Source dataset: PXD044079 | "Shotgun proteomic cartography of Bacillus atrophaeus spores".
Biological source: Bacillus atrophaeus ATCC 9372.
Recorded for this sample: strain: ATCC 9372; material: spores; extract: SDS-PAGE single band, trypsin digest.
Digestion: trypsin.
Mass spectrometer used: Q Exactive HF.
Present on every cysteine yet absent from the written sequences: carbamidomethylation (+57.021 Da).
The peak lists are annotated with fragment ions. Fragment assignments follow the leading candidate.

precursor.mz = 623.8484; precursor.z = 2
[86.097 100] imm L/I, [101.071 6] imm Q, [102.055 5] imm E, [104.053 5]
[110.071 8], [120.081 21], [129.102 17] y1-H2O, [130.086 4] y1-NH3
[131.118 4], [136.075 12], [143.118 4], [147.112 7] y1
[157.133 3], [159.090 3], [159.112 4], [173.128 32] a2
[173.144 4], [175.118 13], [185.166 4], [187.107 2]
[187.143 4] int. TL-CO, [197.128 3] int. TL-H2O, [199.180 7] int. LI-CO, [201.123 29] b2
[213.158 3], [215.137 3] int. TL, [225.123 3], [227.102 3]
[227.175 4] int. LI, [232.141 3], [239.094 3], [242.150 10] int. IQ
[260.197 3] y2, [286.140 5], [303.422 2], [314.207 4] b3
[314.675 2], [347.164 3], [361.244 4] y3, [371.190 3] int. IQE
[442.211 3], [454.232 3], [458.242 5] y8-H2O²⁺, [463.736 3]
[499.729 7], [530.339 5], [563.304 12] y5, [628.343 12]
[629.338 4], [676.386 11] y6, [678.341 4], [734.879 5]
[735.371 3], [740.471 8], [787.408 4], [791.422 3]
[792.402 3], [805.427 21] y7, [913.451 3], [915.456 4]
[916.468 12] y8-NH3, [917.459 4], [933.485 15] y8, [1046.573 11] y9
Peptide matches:
  SLIQEISDTLK: 99%
Modifications: none
Molecular formula: C54H95N13O20
Calculated monoisotopic mass: 1245.6816 Da
Precursor mass error: +0.5 ppm
Bond coverage: 8 of 10
Species: Bacillus atrophaeus
Precursor neutral mass: 1245.682 Da
Order not shown by the fragments: S1-L2, S7-D8